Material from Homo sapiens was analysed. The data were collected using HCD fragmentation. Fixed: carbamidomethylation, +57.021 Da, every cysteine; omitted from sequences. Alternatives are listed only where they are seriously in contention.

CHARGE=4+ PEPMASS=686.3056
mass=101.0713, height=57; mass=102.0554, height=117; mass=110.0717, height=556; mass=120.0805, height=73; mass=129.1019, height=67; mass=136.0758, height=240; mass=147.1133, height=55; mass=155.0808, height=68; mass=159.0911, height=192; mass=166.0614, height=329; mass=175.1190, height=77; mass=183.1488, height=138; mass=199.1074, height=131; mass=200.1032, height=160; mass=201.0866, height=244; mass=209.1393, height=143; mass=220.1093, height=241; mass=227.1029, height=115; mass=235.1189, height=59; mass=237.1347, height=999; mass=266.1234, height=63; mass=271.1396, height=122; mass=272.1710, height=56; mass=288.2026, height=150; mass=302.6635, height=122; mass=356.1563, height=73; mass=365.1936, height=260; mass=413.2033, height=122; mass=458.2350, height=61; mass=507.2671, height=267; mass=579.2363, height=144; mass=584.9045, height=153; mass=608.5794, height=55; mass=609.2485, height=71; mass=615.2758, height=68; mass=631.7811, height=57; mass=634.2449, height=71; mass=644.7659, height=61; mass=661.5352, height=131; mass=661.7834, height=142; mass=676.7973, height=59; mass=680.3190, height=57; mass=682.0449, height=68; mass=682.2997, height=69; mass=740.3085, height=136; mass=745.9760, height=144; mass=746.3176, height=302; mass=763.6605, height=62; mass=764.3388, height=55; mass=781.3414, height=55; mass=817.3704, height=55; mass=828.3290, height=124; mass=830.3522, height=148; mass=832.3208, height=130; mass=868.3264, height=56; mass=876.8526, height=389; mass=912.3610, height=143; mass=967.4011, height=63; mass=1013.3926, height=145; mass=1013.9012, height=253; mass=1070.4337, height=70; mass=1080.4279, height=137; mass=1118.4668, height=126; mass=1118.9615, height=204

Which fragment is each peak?
356.1563 = y3+ +HEA | 634.2449 = y5+ +YD | 1080.4279 = y9+ | 609.2485 = y10++ +H | 644.7659 = y11++ +A | 828.3290 = y14++ +HDD | 876.8526 = y15++ +P | 584.9045 = y15+++ | 912.3610 = y16++ +A | 608.5794 = y16+++ | 1013.3926 = y18++ +SD | 1118.4668 = y20++ +PL | 745.9760 = y20+++ | 661.5352 = y24++++ | 237.1347 = b2+ +VH | 365.1936 = b3+ +Q | 507.2671 = b5+ +AA | 302.6635 = b6++ +P | 201.0866 = y2-H2O+ | 868.3264 = y15-NH3++ | 209.1393 = a2+ | 682.0449 = prec-NH3++++ | 200.1032 = internal QA | 235.1189 = internal PH | 266.1234 = internal HQ | 271.1396 = internal QAA | 413.2033 = internal PLSD | 101.0713 = imm Q | 102.0554 = imm E | 110.0717 = imm H | 120.0805 = imm F | 136.0758 = imm Y | 661.7834 = y24++++ 13C | 682.2997 = prec-NH3++++ 13C | 1013.9012 = y18++ 13C | 1118.9615 = y20++ 13C

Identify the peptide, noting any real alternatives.
1. VHQAAPLSDAPHDDAHGNFQYDHEA, probability 0.99